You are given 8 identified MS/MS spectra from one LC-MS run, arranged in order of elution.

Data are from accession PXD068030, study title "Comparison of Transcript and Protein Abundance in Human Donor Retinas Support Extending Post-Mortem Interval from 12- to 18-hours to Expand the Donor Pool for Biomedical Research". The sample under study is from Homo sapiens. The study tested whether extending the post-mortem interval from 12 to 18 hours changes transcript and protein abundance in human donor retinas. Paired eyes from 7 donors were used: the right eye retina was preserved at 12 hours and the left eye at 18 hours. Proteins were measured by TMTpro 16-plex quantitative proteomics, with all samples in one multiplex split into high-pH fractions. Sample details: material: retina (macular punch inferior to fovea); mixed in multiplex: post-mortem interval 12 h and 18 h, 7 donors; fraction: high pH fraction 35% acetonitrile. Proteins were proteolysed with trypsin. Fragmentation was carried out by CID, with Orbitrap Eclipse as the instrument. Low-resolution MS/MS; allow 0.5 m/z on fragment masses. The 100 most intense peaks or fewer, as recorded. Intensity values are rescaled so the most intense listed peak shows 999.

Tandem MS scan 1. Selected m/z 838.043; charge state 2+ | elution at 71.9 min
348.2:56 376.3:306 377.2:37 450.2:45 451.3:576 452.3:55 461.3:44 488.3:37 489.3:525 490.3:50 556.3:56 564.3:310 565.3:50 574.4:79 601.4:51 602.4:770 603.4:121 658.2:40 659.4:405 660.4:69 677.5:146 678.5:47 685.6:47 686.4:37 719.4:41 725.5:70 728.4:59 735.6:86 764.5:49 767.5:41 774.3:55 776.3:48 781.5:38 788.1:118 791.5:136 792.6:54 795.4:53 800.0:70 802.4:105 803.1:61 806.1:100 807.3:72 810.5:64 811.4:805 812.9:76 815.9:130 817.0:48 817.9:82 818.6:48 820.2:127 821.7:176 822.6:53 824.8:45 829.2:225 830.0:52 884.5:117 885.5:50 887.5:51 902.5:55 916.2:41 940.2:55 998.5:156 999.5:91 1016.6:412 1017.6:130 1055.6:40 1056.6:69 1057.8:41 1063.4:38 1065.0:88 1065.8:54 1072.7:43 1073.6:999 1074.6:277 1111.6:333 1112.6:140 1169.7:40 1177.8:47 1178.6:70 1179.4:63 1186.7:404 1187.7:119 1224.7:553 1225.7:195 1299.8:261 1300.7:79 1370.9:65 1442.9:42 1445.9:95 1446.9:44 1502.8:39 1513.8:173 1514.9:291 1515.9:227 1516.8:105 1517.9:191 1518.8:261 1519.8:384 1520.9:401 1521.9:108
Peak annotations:
mz,ion
1073.6,y(7)
602.4,b(3)
451.3,y(1)
1224.7,b(9)
489.3,b(2)
1016.6,y(6)
659.4,b(4)
1186.7,y(8)
1111.6,b(8)
564.3,y(2)
376.3,b(1)
1074.6,y(7) M+1
1299.8,y(9)
829.2,precursor-H2O^2
1225.7,b(9) M+1
998.5,b(7)
677.5,y(3)
1112.6,b(8) M+1
791.5,y(4)
1017.6,y(6) M+1
603.4,b(3) M+1
1187.7,y(8) M+1
884.5,b(6)
1300.7,y(9) M+1
574.4,a(3)
1056.6,y(7)-NH3
728.4,a(5)
348.2,a(1)
452.3,y(1) M+1
902.5,y(5)-NH3
792.6,y(4) M+1
885.5,b(6) M+1
565.3,y(2) M+1
490.3,b(2) M+1
678.5,y(3) M+1
461.3,a(2)
1169.7,y(8)-NH3
1055.6,y(7)-H2O
377.2,b(1) M+1
Potential peptides:
1. [+304.2071]-ALLGPQNLIK[+304.2071]	high
Backbone bonds with an ion: 8 of 9
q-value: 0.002

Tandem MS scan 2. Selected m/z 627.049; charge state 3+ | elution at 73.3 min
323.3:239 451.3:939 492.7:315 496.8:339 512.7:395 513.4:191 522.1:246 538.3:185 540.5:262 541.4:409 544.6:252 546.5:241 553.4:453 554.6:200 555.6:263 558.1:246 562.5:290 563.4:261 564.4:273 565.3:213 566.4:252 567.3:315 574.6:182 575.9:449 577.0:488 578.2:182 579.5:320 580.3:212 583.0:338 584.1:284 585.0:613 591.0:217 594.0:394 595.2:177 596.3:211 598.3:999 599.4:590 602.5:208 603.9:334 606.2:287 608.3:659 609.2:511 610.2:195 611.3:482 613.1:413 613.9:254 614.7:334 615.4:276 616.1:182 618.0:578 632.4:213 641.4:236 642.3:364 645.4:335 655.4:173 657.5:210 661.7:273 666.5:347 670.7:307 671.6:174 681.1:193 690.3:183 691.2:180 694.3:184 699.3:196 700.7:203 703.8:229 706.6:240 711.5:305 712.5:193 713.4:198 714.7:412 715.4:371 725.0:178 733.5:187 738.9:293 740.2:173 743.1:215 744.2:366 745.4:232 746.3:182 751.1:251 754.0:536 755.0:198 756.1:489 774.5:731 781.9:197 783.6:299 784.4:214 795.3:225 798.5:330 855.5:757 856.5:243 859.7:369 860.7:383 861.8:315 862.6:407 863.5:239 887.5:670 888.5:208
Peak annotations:
mz,ion
598.3,y(2)
451.3,y(1)
855.5,y(5)
774.5,b(4)
887.5,b(5)
585.0,b(8)^2
618.0,y(8)^2
553.4,y(7)^2
541.4,b(7)^2
496.8,y(6)^2
645.4,b(3)
798.5,y(4)
711.5,y(3)
856.5,y(5) M+1
641.4,b(9)^2
888.5,b(5) M+1
Potential peptides:
1. [+304.2071]-NLLEIHGSLFK[+304.2071]	high
Backbone bonds with an ion: 8 of 10
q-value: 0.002

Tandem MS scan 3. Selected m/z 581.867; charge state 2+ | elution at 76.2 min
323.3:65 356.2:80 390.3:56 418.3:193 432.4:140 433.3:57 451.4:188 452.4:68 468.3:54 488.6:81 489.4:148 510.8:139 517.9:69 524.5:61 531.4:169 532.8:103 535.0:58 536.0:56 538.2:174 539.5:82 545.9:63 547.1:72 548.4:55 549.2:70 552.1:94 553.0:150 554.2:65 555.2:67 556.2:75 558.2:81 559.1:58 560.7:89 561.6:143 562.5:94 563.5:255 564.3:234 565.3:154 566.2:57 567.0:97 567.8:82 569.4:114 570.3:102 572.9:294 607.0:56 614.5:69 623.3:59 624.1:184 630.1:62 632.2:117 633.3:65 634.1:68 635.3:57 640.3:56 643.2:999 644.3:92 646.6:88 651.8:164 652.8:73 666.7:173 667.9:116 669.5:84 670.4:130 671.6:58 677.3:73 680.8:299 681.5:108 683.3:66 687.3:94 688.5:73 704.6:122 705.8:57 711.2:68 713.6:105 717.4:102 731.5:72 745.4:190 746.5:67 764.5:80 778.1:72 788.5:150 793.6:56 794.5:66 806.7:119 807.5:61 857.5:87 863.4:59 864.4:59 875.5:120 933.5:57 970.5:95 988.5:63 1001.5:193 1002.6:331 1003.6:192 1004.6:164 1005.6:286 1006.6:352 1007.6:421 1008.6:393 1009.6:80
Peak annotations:
mz,ion
572.9,precursor-H2O^2
418.3,b(1)
745.4,y(6)
531.4,b(2)
788.5,b(4)
875.5,b(5)
632.2,y(5)
717.4,b(3)
970.5,b(6)-H2O
857.5,b(5)-H2O
746.5,y(6) M+1
988.5,b(6)
390.3,a(1)
Potential peptides:
1. [+304.2071]-LLWASLR	fairly high
Backbone bonds with an ion: 6 of 6
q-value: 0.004

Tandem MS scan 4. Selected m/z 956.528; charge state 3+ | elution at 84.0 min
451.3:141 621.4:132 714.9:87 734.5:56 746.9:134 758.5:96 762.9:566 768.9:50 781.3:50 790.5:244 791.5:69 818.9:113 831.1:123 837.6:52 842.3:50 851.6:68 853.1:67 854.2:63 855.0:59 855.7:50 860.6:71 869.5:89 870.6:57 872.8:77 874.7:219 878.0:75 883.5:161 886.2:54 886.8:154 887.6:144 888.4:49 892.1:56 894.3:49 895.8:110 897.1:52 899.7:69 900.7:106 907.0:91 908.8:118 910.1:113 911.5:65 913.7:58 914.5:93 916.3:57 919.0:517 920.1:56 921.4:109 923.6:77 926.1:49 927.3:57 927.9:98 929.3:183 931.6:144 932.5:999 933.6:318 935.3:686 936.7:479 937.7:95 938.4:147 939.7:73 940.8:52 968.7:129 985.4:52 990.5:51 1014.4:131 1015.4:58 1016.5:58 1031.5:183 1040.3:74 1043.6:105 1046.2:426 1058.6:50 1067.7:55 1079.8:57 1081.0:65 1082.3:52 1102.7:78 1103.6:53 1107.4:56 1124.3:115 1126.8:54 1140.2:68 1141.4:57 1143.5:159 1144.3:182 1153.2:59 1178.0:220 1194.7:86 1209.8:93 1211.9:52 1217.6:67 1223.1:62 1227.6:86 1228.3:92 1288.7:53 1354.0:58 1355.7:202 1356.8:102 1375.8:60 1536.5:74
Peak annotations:
mz,ion
932.5,y(6)
919.0,b(13)^2
933.6,y(6) M+1
790.5,b(11)^2
1355.7,b(9)
883.5,b(12)^2
1143.5,b(7)
451.3,y(1)
746.9,b(10)^2
621.4,y(3)
968.7,b(14)^2
1124.3,b(17)^2
910.1,b(13)-H2O^2
1356.8,b(9) M+1
1102.7,y(8)
1375.8,y(10)
734.5,y(4)
1067.7,b(16)^2
1103.6,y(8) M+1
1288.7,y(9)
Potential peptides:
1. [+304.2071]-M[+15.9949]M[+15.9949]ITSQDVLHSWAVPTLGLK[+304.2071]	high
Backbone bonds with an ion: 10 of 19
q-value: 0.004

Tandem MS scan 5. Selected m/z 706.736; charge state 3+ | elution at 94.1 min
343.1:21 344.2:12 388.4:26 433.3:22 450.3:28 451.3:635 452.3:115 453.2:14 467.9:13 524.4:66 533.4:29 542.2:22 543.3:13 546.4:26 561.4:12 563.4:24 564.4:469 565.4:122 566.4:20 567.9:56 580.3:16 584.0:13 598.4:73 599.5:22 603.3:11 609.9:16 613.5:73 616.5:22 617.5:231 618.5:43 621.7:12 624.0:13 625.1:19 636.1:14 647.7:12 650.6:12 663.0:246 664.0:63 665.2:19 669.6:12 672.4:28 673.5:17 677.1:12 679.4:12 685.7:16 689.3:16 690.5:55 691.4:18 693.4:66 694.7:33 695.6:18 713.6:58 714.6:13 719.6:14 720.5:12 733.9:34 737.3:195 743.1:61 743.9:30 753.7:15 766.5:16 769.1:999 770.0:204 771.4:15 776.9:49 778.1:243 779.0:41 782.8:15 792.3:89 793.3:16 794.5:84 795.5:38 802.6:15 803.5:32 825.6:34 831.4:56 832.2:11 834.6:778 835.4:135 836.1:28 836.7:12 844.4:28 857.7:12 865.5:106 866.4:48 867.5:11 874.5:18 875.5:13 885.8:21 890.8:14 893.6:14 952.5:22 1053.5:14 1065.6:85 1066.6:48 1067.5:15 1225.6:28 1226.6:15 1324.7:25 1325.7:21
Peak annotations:
mz,ion
769.1,b(10)-H2O^2
834.6,b(11)^2
451.3,y(1)
564.4,y(2)
663.0,b(8)^2
778.1,b(10)^2
565.4,y(2) M+1
865.5,b(4)
1065.6,b(6)
794.5,y(4)
613.5,b(7)^2
693.4,y(3)
524.4,b(6)-H2O^2
1066.6,b(6) M+1
866.4,b(4) M+1
795.5,y(4) M+1
533.4,b(6)^2
1225.6,b(7)
546.4,y(2)-H2O
1324.7,b(8)
563.4,b(2)-NH3
952.5,b(5)
1325.7,b(8) M+1
1226.6,b(7) M+1
Potential peptides:
1. [+304.2071]-FQWVSLC[+57.0215]VTELK[+304.2071]	high
Backbone bonds with an ion: 8 of 11
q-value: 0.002

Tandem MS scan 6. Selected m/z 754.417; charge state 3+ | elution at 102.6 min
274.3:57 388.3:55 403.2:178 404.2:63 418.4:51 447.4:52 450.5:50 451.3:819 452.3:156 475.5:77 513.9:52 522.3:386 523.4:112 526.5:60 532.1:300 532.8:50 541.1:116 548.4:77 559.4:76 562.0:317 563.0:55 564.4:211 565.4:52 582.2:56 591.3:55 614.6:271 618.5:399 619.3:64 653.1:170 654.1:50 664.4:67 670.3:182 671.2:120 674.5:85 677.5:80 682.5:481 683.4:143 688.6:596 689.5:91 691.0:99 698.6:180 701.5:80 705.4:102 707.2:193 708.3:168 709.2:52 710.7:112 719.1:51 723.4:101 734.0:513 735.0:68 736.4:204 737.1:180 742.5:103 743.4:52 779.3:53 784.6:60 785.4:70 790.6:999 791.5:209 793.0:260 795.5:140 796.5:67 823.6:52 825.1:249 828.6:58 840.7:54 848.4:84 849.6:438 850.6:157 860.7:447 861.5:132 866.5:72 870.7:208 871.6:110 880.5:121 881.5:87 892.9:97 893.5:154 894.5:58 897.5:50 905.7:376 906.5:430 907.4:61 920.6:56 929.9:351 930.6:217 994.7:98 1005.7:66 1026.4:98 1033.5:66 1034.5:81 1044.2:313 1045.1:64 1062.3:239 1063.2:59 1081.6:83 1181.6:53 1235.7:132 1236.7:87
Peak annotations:
mz,ion
790.6,b(11)^2
451.3,y(1)
734.0,b(10)^2
682.5,y(3)
618.5,b(8)^2
522.3,y(2)
905.7,b(13)^2
562.0,b(7)^2
870.7,b(12)^2
698.6,b(9)^2
452.3,y(1) M+1
683.4,y(3) M+1
795.5,y(4)
1235.7,b(8)
523.4,y(2) M+1
1026.4,y(6)
1236.7,b(8) M+1
848.4,y(5)-H2O
866.5,y(5)
664.4,y(3)-H2O
796.5,y(4) M+1
920.6,b(5)
513.9,y(6)^2
418.4,b(1)
Potential peptides:
1. [+304.2071]-LPLEYMAIC[+57.0215]ALC[+57.0215]AK[+304.2071]	high
Backbone bonds with an ion: 9 of 13
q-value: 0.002

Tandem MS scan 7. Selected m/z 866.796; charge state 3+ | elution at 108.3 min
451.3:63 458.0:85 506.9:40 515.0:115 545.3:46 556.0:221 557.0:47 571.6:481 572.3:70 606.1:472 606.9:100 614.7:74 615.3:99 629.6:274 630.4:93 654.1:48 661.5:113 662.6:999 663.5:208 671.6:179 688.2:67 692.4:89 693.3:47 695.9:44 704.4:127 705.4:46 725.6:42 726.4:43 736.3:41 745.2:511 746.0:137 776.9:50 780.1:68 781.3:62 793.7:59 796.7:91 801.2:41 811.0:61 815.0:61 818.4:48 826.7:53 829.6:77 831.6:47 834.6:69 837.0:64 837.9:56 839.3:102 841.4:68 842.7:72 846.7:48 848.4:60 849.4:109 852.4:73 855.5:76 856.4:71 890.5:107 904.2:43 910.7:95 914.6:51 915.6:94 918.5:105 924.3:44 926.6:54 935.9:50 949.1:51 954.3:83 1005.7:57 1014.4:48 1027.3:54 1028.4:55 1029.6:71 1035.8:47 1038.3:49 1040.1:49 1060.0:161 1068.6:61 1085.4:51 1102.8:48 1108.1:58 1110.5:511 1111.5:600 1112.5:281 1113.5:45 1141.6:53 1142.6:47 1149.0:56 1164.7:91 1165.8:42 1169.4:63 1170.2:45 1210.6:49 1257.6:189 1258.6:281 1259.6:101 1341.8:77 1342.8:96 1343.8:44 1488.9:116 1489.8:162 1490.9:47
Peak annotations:
mz,ion
662.6,b(10)-H2O^2
745.2,b(11)^2
1110.5,y(9)
571.6,b(8)^2
629.6,y(10)^2
556.0,y(9)^2
1257.6,y(10)
671.6,b(10)^2
704.4,b(4)
1488.9,b(11)
515.0,b(7)^2
890.5,y(15)-H2O^2
692.4,y(5)
954.3,b(15)^2
1341.8,b(10)
855.5,y(6)
572.3,b(3)-H2O
926.6,y(7)
1141.6,b(8)
914.6,b(6)
693.3,y(5) M+1
1142.6,b(8) M+1
705.4,b(4) M+1
545.3,y(4)
Potential peptides:
1. [+304.2071]-LDGNPINLSLFPSAYFC[+57.0215]LPR	high
Backbone bonds with an ion: 10 of 19
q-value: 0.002

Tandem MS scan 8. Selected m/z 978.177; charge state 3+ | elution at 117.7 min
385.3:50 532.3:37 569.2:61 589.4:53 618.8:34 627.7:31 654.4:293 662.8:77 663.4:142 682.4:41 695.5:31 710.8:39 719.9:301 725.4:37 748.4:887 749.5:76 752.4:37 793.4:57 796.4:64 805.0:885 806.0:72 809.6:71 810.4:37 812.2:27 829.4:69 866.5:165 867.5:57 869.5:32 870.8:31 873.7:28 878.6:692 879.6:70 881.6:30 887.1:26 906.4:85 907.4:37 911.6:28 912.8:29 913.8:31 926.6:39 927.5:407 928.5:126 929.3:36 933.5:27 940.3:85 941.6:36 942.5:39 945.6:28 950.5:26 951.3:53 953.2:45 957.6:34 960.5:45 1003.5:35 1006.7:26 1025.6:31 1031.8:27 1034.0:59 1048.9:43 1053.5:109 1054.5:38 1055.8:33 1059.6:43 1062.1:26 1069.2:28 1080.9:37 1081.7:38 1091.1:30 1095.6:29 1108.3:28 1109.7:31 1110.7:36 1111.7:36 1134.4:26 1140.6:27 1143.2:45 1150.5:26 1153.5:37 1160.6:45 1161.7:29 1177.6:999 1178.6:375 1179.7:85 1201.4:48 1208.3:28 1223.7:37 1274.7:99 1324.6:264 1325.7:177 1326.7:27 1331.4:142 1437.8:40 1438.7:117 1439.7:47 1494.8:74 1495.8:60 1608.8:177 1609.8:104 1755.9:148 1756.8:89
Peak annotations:
mz,ion
1177.6,y(11)
805.0,b(12)^2
878.6,b(13)^2
927.5,b(5)
1178.6,y(11) M+1
1324.6,y(12)
1608.8,b(12)
866.5,y(8)
1755.9,b(13)
1331.4,b(22)^2
928.5,b(5) M+1
1438.7,b(10)
1053.5,b(17)-H2O^2
1609.8,b(12) M+1
1274.7,b(21)^2
1756.8,b(13) M+1
1494.8,y(14)
796.4,b(4)
1034.0,b(16)^2
867.5,y(8) M+1
385.3,y(3)
1439.7,b(10) M+1
1437.8,y(13)
1153.5,b(7)
725.4,b(3)
532.3,y(4)
752.4,y(6)
1003.5,y(19)^2
695.5,y(5)
1091.1,b(18)^2
1069.2,y(20)^2
Potential peptides:
1. [+304.2071]-C[+57.0215]LFAMPETAIGLFPDVGGGYFLPR	high
Backbone bonds with an ion: 14 of 23
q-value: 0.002